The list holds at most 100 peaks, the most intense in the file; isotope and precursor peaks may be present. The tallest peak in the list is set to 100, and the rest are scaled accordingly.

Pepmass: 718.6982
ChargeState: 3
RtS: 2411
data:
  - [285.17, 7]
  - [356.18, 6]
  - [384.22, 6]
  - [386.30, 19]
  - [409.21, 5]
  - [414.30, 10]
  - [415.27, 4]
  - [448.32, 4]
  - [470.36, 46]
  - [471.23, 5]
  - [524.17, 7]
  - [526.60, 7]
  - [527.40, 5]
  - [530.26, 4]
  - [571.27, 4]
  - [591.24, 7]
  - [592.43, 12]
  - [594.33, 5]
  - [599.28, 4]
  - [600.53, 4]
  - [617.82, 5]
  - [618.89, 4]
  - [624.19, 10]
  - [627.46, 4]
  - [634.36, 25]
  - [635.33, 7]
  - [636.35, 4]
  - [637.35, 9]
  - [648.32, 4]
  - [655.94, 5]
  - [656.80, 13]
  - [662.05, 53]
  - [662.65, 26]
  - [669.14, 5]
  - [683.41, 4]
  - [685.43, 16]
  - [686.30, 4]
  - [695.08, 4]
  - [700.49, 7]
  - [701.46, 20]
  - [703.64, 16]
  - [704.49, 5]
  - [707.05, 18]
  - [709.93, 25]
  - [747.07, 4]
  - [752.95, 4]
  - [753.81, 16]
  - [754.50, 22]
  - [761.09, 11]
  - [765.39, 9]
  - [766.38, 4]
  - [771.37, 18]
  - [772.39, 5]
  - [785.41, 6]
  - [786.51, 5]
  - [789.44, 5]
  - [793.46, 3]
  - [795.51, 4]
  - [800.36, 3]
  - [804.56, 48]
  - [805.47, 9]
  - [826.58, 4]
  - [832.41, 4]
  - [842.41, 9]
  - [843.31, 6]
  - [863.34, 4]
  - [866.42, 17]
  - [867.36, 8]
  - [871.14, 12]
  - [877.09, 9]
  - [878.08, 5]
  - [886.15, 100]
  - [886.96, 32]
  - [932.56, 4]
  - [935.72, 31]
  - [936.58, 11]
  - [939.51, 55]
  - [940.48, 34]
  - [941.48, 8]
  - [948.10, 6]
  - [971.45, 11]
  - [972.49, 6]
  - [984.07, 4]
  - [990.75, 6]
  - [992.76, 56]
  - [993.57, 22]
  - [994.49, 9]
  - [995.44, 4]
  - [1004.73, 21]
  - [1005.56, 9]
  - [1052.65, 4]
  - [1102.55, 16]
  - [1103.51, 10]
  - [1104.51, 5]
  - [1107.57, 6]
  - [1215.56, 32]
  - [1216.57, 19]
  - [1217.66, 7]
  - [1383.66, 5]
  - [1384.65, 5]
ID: GINVYTHGEMLPAHGYPGLK (99%)
Elemental formula: C98H148N26O27S
Theoretical neutral mass: 2153.0728 Da
Precursor error: -0.0 ppm
Explained intensity: 62%
Bond coverage: 15 of 19
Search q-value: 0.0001
Observed mass: 2153.073 Da
Stretches of unproven order: G1-I2, G8-E9, P12-A13, P17-G18
Assignments: 285.17: b3+; 384.22: b4+; 386.30: y7++; 414.30: y4+; 415.27: y4+ isotope; 470.36: y9++; 530.26: b5-NH3+; 592.43: y11++; 624.19: y17+++; 634.36: y6+; 635.33: y6+ isotope; 656.80: y12++ or b12++; 662.05: y18+++; 685.43: y13++; 753.81: y14++; 761.09: b14++; 771.37: y7+; 772.39: y7+ isotope; 785.41: b7+; 789.44: b15++; 804.56: y15++; 842.41: y8+ or b8+; 871.14: b16++; 877.09: y16-H2O++; 886.15: y16++; 935.72: y17++; 939.51: y9+; 940.48: y9+ isotope; 948.10: b18++; 971.45: b9+; 972.49: b9+ isotope; 992.76: y18++; 1004.73: b19++; 1052.65: y10+; 1102.55: b10+; 1103.51: b10+ isotope; 1215.56: b11+; 1216.57: b11+ isotope; 1383.66: b13+; 1384.65: b13+ isotope

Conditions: Sample organism: Chlamydomonas reinhardtii. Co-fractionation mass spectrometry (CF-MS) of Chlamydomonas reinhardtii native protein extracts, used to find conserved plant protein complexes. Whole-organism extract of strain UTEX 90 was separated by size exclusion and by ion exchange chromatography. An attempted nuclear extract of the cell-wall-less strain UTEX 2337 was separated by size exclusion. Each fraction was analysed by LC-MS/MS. Sample conditions: run type: fraction series; material: whole cells; fraction: 50. Protein cleavage by trypsin. For these spectra the fragmentation method was CID. Low-resolution MS/MS; allow 0.5 m/z on fragment masses.